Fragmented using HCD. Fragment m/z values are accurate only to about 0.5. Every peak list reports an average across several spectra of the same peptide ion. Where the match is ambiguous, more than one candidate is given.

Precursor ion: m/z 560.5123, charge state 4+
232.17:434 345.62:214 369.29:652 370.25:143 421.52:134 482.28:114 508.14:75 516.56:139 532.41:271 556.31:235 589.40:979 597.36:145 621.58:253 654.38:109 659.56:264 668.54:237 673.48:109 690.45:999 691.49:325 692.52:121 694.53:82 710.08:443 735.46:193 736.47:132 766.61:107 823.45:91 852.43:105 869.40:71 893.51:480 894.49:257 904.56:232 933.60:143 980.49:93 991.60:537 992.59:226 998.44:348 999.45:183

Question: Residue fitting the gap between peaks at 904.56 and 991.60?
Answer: Gap of 87.04 observed, consistent with residue mass 87.03 for serine (S).

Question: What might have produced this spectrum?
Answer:
1. TGEGHDSWQHLSTLTGYHGR [99%]

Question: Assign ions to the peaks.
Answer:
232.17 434 y2
345.62 214 ?
369.29 652 y3
370.25 143 y3 iso1
421.52 134 ?
482.28 114 b5
508.14 75 ?
516.56 139 ?
532.41 271 y4
556.31 235 precursor-18(4+)
589.40 979 y5
597.36 145 b6
621.58 253 y11(2+)
654.38 109 ?
659.56 264 b12-18(2+)
668.54 237 b12(2+)
673.48 109 y6-17
690.45 999 y6
691.49 325 y6 iso1
692.52 121 ?
694.53 82 y18(3+)
710.08 443 b13-18(2+)
735.46 193 ?
736.47 132 ?
766.61 107 b14-18(2+)
823.45 91 ?
852.43 105 b8-18
869.40 71 ?
893.51 480 ?
894.49 257 ?
904.56 232 y8
933.60 143 ?
980.49 93 b9-18
991.60 537 y9
992.59 226 y9 iso1
998.44 348 b9
999.45 183 b9 iso1

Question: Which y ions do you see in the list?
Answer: y2, y3, y4, y5, y6, y8, y9, y11 and y18.

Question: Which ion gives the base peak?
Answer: You are looking at y6 at m/z 690.45, which corresponds to the last 6 residues (TGYHGR), charge 1+.